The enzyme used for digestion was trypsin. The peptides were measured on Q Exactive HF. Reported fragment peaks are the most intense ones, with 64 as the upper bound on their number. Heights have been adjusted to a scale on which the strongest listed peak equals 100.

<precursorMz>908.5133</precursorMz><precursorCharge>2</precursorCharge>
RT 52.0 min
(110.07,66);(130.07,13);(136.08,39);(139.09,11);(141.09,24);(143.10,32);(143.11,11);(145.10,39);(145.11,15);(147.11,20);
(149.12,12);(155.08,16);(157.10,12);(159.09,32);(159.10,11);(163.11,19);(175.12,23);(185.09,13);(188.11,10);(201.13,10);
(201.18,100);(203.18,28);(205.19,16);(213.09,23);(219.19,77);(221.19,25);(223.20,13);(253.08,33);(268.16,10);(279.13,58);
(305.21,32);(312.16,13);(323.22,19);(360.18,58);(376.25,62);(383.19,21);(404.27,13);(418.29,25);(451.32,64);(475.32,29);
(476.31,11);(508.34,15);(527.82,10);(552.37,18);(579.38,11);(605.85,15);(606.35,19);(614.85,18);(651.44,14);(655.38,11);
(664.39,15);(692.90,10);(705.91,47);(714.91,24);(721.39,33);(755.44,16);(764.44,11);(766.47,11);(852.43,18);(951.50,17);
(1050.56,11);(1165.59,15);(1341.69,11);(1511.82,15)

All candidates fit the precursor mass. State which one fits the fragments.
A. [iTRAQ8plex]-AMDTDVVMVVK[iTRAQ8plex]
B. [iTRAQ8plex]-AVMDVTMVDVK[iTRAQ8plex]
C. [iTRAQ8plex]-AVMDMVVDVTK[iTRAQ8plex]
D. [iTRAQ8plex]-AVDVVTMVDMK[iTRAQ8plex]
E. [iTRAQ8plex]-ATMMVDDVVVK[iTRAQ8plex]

[iTRAQ8plex]-AVMDMVVDVTK[iTRAQ8plex] (C).

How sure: near certain
Assigned peaks: 376.25 = b(1), 451.32 = y(1), 475.32 = b(2), 552.37 = y(2), 605.85 = y(8) 2+, 606.35 = b(3), 651.44 = y(3), 721.39 = b(4), 766.47 = y(4), 852.43 = b(5), 951.50 = b(6), 1050.56 = b(7), 1165.59 = b(8), 1341.69 = y(9)